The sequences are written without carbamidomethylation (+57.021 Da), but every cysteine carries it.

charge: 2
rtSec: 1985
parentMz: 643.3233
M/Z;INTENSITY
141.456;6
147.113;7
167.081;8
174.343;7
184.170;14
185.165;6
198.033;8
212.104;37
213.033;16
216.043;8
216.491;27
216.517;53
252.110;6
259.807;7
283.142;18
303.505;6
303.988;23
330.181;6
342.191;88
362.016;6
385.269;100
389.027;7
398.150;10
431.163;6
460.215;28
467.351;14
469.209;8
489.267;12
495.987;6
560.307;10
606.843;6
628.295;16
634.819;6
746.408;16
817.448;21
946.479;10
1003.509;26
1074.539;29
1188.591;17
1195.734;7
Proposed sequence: PNAGEASVANLDK
Match probability: 99%
PTMs: none
Chemical formula: C53H88N16O21
Calculated monoisotopic mass: 1284.6310 Da
Intensity explained: 30%
Protein match: Succinate dehydrogenase [ubiquinone] flavoprotein subunit, mitochondrial (sdha, Q7ZVF3)
Species: Danio rerio
Stretches of unproven order: S7-V8, N10-D12
Identified fragments:
  212.104 b2+
  1074.539 y11+
  1003.509 y10+
  817.448 y8+
  283.142 b3+
  1188.591 y12+
  746.408 y7+
  489.267 y4+
  560.307 y5+
  946.479 y9+
  469.209 b5+
  147.113 y1+
  634.819 prec-NH3++

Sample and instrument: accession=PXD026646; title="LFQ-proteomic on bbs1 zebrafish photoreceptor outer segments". Sampled organism(s): Danio rerio. The sample: material: photoreceptor outer segments (retina); genotype: wild type sibling; time: adult, 5 months; extract: sucrose gradient enriched outer segments. For digestion, trypsin was used. Instrument and fragmentation method: Q Exactive HF, HCD.